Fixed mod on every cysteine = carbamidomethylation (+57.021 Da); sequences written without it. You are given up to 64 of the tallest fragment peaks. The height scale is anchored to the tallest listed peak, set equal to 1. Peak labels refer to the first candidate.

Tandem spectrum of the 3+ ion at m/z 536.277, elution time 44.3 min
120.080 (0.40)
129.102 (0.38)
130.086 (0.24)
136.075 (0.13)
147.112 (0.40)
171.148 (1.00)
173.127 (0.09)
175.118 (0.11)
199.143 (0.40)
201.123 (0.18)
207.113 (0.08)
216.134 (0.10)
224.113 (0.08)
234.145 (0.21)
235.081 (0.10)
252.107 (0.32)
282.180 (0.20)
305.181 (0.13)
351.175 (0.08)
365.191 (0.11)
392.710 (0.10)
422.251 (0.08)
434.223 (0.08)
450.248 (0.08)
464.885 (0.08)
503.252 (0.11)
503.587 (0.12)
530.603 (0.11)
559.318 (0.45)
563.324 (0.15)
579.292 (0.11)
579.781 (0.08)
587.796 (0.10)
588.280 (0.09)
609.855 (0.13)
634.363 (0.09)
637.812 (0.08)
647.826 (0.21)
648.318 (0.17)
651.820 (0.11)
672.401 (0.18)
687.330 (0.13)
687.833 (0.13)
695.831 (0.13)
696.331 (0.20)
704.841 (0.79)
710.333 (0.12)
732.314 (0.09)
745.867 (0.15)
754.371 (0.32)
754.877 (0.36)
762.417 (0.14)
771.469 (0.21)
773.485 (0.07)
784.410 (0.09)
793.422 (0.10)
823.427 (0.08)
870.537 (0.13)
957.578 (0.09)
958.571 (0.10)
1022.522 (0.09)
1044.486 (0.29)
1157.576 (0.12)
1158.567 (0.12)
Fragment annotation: -
Interpretation: none found

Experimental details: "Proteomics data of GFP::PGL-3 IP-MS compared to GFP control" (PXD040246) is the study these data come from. The sample was taken from Caenorhabditis elegans. Recorded for this sample: material: embryos; treatment: heat stress (26 °C); extract: GFP-Trap immunoprecipitation. The protease used was trypsin. Recorded with HCD fragmentation (instrument: Orbitrap Exploris 480).